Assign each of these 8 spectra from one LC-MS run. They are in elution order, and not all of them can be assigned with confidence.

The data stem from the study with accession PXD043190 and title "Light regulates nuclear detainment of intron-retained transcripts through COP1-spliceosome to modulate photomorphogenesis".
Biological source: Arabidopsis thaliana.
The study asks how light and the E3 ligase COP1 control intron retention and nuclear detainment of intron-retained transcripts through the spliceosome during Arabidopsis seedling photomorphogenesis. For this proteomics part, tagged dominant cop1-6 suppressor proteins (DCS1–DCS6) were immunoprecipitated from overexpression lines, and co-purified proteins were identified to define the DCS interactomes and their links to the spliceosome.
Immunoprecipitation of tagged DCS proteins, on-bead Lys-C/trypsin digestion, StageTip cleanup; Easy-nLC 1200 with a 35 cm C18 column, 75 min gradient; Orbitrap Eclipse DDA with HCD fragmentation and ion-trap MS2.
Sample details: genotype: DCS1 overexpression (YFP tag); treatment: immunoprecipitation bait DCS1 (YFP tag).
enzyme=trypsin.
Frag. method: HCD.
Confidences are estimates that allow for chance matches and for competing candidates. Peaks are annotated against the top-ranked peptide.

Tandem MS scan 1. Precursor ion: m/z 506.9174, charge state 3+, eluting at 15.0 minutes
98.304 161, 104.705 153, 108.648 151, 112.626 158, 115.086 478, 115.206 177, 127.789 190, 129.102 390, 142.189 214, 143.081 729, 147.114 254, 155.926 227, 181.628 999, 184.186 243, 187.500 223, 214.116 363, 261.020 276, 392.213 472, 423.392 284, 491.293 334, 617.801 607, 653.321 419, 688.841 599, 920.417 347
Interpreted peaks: 115.086 a2, 129.102 y1-H2O, 143.081 b2, 147.114 y1, 214.116 b3, 392.213 y4, 617.801 y13(2+), 653.321 y14(2+), 688.841 y15(2+), 920.417 y10
Top hit: AAAAADKEDGGAVSSAK
Reliability: fairly confident
Calculated mass: 1517.7322 Da | Bonds covered: 6 of 16

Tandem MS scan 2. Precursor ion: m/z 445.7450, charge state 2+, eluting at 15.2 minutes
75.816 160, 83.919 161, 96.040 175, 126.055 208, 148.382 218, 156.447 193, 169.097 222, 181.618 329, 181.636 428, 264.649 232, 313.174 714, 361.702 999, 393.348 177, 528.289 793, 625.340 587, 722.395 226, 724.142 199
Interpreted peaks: 169.097 b2, 264.649 y5(2+), 313.174 y6(2+), 361.702 y7(2+), 528.289 y5, 625.340 y6, 722.395 y7
Top hit: PAPPPGAQR
Reliability: leaning

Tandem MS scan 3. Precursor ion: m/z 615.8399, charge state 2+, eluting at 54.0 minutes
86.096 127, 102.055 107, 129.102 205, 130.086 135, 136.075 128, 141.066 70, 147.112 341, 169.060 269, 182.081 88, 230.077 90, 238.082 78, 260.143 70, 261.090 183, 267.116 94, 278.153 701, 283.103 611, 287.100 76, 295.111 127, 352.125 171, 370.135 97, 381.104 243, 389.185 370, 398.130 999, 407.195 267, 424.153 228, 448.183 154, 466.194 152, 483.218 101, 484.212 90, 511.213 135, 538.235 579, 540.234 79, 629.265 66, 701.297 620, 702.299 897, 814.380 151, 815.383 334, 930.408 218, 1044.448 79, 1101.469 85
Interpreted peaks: 86.096 immonium L/I, 102.055 immonium E, 136.075 immonium Y, 182.081 y1
Top hit: IPTKPALQEAY
Reliability: doubtful

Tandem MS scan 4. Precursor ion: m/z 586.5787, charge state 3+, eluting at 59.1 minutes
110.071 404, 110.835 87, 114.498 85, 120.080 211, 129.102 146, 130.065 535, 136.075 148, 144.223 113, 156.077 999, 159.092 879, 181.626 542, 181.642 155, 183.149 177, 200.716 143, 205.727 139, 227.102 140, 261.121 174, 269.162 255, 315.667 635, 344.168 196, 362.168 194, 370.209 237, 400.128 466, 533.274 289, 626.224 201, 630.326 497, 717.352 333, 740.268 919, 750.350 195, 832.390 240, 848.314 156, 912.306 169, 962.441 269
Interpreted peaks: 110.071 immonium H, 136.075 immonium Y, 156.077 y1, 159.092 immonium W, 227.102 internal-PE, 269.162 y2, 315.667 y5(2+), 370.209 y3, 400.128 b3, 533.274 y4, 626.224 b5, 630.326 y5, 717.352 y6, 740.268 b6, 832.390 y7
Top hit: M[Oxidation]DHPENWDSPYTLH
Reliability: fairly confident
Other possibilities: MDH[Oxidation]PENWDSPYTLH - doubtful
Calculated mass: 1756.7151 Da | Bonds covered: 10 of 13 | Organism: Arabidopsis thaliana

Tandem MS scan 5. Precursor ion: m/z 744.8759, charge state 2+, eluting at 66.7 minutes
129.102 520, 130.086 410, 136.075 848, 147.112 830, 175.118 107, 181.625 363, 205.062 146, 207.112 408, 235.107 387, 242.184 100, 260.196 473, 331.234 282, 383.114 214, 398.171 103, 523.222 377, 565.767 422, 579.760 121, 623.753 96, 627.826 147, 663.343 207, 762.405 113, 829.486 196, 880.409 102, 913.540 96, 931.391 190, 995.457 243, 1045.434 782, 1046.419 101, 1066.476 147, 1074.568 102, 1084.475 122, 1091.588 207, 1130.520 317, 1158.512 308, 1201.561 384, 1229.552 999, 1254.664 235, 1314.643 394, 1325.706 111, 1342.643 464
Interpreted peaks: 129.102 y1-H2O, 130.086 y1-NH3, 136.075 immonium Y, 147.112 y1, 207.112 a2, 235.107 b2, 242.184 y2-H2O, 260.196 y2, 331.234 y3, 398.171 b3, 523.222 b8(2+), 579.760 b9(2+), 627.826 y10(2+), 663.343 y11(2+), 829.486 y7, 931.391 b7, 1045.434 b8, 1074.568 y9-NH3, 1091.588 y9, 1130.520 a9, 1158.512 b9, 1201.561 a10, 1229.552 b10, 1254.664 y10, 1314.643 a11, 1342.643 b11
Top hit: YAYFDRDNIALK
Reliability: confident
Calculated mass: 1487.7409 Da | Bonds covered: 9 of 11

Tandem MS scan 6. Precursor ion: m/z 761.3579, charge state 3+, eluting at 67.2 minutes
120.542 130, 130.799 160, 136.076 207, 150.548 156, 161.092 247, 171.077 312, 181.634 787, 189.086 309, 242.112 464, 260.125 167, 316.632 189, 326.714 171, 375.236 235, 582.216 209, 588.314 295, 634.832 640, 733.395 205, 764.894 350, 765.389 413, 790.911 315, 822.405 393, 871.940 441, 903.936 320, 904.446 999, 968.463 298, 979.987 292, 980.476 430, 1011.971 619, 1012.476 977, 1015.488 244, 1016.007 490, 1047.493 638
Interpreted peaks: 136.076 immonium Y, 161.092 a2, 171.077 b2-H2O, 189.086 b2, 242.112 b3-H2O, 260.125 b3, 375.236 y3, 634.832 y11(2+), 764.894 y13(2+), 765.389 y13(2+) isotope, 822.405 y14(2+), 871.940 y15-CH4SO(2+), 903.936 y15(2+), 968.463 y16(2+), 1011.971 y17(2+), 1012.476 y17(2+) isotope, 1015.488 y18-CH4SO(2+), 1047.493 y18(2+)
Top hit: TSASEYDM[Oxidation]IPIRPGEEDTVR
Reliability: fairly confident
Calculated mass: 2281.0532 Da | Bonds covered: 8 of 19

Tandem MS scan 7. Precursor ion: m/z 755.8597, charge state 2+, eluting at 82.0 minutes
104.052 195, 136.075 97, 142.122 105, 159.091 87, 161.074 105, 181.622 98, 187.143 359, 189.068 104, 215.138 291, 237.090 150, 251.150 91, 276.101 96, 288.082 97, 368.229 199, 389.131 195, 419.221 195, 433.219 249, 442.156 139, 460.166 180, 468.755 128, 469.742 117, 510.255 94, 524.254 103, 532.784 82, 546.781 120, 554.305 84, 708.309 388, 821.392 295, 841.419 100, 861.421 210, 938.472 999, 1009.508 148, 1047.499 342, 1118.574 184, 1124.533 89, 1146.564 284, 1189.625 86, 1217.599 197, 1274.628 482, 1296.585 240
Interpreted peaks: 159.091 immonium W, 187.143 a2, 215.138 b2, 288.082 internal-GDD, 368.229 y3, 389.131 internal-TGDD, 469.742 y8(2+), 554.305 y4, 708.309 internal-PGETWH, 841.419 y7, 938.472 y8, 1009.508 y9, 1124.533 y10, 1296.585 y12
Top hit: ITGDDAPGETWHIV
Reliability: confident
Calculated mass: 1509.7100 Da | Bonds covered: 7 of 13

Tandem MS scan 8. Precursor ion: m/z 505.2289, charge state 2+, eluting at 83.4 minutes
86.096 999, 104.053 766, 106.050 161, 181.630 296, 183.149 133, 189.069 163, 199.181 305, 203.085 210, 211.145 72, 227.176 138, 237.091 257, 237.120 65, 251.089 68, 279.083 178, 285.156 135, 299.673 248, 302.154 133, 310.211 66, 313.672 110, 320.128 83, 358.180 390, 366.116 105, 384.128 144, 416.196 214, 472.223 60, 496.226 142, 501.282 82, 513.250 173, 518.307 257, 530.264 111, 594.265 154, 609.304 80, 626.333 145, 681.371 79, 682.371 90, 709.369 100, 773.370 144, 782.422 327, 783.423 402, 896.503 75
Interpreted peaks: 86.096 immonium L/I, 104.053 immonium M, 106.050 y1, 183.149 internal-PI-CO, 189.069 b2, 211.145 internal-PI, 237.091 y2, 251.089 internal-M[Oxidation]M-CO, 279.083 internal-M[Oxidation]M, 285.156 internal-GIN, 302.154 b3, 320.128 y3-CH4SO, 358.180 internal-PIM[Oxidation], 366.116 y3-H2O, 384.128 y3, 416.196 b4, 472.223 internal-NPIM[Oxidation], 496.226 parent-H2O(2+), 513.250 b5, 530.264 y5-CH4SO, 594.265 y5, 609.304 b6-NH3, 626.333 b6, 709.369 b7-CH4SO, 773.370 b7
Top hit: MGINPIM[Oxidation]MS
Reliability: confident
Calculated mass: 1008.4442 Da | Bonds covered: 7 of 8